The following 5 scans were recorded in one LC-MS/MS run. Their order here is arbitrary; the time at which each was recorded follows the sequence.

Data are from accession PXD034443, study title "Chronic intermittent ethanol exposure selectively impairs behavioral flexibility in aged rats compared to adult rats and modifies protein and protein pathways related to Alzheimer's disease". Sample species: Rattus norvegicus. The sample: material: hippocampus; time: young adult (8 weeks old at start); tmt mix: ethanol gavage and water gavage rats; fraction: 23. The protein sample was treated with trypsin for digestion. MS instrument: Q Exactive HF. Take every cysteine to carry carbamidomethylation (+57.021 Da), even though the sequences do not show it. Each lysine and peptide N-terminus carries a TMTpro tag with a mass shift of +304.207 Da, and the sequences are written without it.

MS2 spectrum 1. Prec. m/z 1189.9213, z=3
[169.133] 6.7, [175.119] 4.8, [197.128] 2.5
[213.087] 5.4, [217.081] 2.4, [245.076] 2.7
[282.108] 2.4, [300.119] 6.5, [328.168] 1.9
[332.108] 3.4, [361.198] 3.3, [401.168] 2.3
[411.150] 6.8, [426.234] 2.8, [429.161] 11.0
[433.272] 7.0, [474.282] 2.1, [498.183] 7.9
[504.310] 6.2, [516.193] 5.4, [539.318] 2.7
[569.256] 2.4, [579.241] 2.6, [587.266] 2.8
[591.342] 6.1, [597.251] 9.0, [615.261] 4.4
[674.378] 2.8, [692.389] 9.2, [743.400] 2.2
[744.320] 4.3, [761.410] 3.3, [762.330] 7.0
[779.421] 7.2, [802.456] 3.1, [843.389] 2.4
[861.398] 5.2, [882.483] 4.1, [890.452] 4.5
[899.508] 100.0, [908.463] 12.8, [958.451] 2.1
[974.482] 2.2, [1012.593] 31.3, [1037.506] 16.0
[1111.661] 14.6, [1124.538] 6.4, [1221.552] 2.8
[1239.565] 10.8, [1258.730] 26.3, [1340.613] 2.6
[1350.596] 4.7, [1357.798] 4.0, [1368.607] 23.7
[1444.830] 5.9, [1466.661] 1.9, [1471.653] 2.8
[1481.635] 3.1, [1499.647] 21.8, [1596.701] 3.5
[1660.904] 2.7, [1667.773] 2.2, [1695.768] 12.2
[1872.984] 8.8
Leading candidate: QASTSEESDEMPVPDSESVFVIPGSALLWR - 0.99
Marked peaks: 169.13 internal PV-CO; 175.12 y1; 197.13 internal PV; 213.09 internal PD; 217.08 internal SE; 245.08 internal DE; 282.11 internal PDS-H2O; 300.12 internal PDS; 328.17 internal MPV; 332.11 internal ESD; 361.20 y2; 426.23 internal PGSAL; 429.16 internal PDSE; 433.27 b1; 474.28 y3; 504.31 b2; 516.19 internal PDSES; 539.32 internal PGSALL; 591.34 b3; 615.26 internal PDSESV; 674.38 b4-H2O; 692.39 b4; 761.41 b5-H2O; 779.42 b5; 802.46 y7; 882.48 y8-NH3; 890.45 b6-H2O; 899.51 y8; 908.46 b6; 1012.59 y9; 1037.51 b7; 1111.66 y10; 1124.54 b8; 1221.55 b9-H2O; 1239.57 b9; 1258.73 y11; 1340.61 a10; 1350.60 b10-H2O; 1357.80 y12; 1368.61 b10; 1444.83 y13; 1471.65 a11; 1481.64 b11-H2O; 1499.65 b11; 1596.70 b12; 1660.90 y15; 1667.77 a13; 1695.77 b13; 1872.98 y17
RT: 102.2 min

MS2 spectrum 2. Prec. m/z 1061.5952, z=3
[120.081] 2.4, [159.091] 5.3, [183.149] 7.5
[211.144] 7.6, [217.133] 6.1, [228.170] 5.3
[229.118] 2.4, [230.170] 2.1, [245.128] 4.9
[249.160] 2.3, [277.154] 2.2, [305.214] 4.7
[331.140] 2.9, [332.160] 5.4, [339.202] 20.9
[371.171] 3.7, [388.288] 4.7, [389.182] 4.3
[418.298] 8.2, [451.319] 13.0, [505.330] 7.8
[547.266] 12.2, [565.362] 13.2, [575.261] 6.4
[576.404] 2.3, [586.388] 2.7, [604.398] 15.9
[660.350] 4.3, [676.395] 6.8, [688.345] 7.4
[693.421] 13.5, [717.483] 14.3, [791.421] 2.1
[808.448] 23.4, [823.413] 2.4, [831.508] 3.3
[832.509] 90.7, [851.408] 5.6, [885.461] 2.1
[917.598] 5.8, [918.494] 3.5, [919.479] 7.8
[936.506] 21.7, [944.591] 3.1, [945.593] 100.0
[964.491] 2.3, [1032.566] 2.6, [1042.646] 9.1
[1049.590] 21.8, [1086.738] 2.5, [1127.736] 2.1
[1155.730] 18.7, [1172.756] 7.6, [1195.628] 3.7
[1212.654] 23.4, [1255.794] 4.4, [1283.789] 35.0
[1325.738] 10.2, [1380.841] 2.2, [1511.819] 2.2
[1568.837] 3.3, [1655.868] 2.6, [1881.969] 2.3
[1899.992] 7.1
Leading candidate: LSVLDLPLQPFSGWLYLQDQNK - 0.99
Marked peaks: 120.08 Imm-F; 159.09 Imm-W; 183.15 internal LP-CO; 211.14 internal LP; 217.13 internal PF-CO; 229.12 internal LD; 245.13 internal PF; 249.16 internal LY-CO; 277.15 internal LY; 305.21 intact tag; 331.14 internal SGW; 332.16 internal PFS; 339.20 internal PLQ; 389.18 internal PFSG; 418.30 b1; 451.32 y1; 505.33 b2; 565.36 y2; 575.26 internal PFSGW; 576.40 a3; 586.39 b3-H2O; 604.40 b3; 676.40 y3-NH3; 688.35 internal PFSGWL; 693.42 y3; 717.48 b4; 791.42 y4-NH3; 808.45 y4; 832.51 b5; 917.60 a6; 918.49 y5-H2O; 919.48 y5-NH3; 936.51 y5; 945.59 b6; 1032.57 y6-NH3; 1042.65 b7; 1049.59 y6; 1127.74 a8; 1155.73 b8; 1195.63 y7-NH3; 1212.65 y7; 1255.79 a9; 1283.79 b9; 1325.74 y8; 1380.84 b10; 1511.82 y9; 1568.84 y10; 1655.87 y11; 1881.97 y13-H2O; 1899.99 y13
RT: 106.2 min

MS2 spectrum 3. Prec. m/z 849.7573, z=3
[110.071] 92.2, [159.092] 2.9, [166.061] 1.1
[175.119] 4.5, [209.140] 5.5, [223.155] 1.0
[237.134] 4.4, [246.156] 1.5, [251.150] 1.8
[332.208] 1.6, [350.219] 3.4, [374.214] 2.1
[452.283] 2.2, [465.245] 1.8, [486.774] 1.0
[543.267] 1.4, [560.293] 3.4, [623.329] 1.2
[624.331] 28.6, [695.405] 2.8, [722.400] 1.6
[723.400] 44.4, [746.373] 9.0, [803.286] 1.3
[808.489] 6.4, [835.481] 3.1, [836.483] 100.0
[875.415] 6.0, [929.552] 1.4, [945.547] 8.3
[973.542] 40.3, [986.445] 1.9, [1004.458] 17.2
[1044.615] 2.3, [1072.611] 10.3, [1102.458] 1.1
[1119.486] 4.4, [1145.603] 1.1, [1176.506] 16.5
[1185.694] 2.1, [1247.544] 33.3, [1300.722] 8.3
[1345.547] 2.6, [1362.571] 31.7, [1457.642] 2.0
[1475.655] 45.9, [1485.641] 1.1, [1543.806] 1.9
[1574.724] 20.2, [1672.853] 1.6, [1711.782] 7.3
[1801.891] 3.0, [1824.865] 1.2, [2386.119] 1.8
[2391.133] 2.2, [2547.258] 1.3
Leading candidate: FGDVLHVIDAGDEEWWQAR - 0.99
Marked peaks: 110.07 Imm-H; 159.09 Imm-W; 175.12 y1; 209.14 internal HV-CO; 223.16 internal LH-CO; 237.13 internal HV; 246.16 y2; 251.15 internal LH; 350.22 internal VLH; 374.21 y3; 452.28 b1; 465.25 internal DVLH; 543.27 y4-NH3; 560.29 y4; 624.33 b3; 695.41 a4; 723.40 b4; 746.37 y5; 808.49 a5; 836.48 b5; 875.42 y6; 945.55 a6; 973.54 b6; 986.45 y7-H2O; 1004.46 y7; 1044.62 a7; 1072.61 b7; 1102.46 y8-NH3; 1119.49 y8; 1176.51 y9; 1185.69 b8; 1247.54 y10; 1300.72 b9; 1345.55 y11-NH3; 1362.57 y11; 1457.64 y12-H2O; 1475.66 y12; 1543.81 b12; 1574.72 y13; 1672.85 b13; 1711.78 y14; 1801.89 b14; 1824.87 y15; 2547.26 precursor
RT: 95.1 min

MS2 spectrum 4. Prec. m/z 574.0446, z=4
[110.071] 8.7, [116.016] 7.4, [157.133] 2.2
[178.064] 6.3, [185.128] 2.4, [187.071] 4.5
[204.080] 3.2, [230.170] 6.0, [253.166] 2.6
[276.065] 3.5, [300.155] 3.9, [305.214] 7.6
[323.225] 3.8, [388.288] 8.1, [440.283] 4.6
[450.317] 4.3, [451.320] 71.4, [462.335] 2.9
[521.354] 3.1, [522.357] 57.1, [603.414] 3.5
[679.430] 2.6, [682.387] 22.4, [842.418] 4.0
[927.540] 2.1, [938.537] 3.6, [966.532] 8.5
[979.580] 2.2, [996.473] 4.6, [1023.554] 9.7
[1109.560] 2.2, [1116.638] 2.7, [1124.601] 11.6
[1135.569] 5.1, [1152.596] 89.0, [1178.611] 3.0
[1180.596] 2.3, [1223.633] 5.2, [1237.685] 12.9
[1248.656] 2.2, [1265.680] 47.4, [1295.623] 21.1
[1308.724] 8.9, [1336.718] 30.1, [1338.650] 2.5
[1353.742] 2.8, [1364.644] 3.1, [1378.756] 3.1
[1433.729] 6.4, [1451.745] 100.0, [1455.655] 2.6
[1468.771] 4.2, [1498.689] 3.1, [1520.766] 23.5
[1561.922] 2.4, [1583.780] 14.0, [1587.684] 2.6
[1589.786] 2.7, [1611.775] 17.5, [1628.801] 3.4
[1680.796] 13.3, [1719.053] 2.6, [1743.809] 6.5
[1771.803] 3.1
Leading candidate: LRDNYGELADCCAK - 0.99
Marked peaks: 157.13 internal LA-CO; 185.13 internal LA; 187.07 internal GE; 253.17 y2-NH3++; 276.07 internal DC; 300.16 internal GEL; 305.21 intact tag; 451.32 y1; 522.36 y2; 682.39 y3; 842.42 y4; 938.54 a5; 966.53 b5; 1023.55 b6; 1124.60 a7; 1135.57 b7-NH3; 1152.60 b7; 1237.69 a8; 1248.66 b8-NH3; 1265.68 b8; 1308.72 a9; 1336.72 b9; 1433.73 b10-H2O; 1451.75 b10; 1583.78 a11; 1611.78 b11; 1743.81 a12; 1771.80 b12
RT: 37.3 min

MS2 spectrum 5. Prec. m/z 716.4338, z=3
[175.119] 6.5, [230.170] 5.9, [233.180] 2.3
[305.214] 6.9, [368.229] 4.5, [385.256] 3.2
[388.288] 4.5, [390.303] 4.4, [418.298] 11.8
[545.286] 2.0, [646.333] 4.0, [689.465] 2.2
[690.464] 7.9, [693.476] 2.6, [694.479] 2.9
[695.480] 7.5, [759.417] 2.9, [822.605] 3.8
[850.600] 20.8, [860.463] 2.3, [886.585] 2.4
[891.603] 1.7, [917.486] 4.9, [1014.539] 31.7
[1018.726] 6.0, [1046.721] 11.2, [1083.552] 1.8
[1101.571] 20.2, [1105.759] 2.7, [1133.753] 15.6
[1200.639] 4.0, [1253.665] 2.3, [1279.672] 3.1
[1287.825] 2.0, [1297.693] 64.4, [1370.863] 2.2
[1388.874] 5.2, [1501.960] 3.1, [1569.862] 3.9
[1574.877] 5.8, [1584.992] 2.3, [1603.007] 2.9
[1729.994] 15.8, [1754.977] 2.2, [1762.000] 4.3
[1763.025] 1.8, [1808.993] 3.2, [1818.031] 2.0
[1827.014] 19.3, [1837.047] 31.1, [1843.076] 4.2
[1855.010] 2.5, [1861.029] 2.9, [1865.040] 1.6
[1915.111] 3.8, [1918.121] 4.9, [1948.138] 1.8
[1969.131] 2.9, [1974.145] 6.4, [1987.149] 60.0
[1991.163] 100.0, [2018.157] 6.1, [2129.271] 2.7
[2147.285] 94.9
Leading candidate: LKPVSPGTITCPLR - 0.99
Marked peaks: 175.12 y1; 305.21 intact tag; 368.23 y3-NH3; 385.26 y3; 390.30 a1; 418.30 b1; 545.29 y4; 646.33 y5; 759.42 y6; 822.61 a2; 850.60 b2; 860.46 y7; 917.49 y8; 1014.54 y9; 1018.73 a4; 1046.72 b4; 1083.55 y10-H2O; 1101.57 y10; 1105.76 a5; 1133.75 b5; 1200.64 y11; 1279.67 y12-H2O; 1287.83 b7; 1297.69 y12; 1370.86 b8-H2O; 1388.87 b8; 1501.96 b9; 1584.99 b10-H2O; 1603.01 b10; 1729.99 y13; 1763.03 b11; 1843.08 b12-NH3; 2147.29 precursor
RT: 61.6 min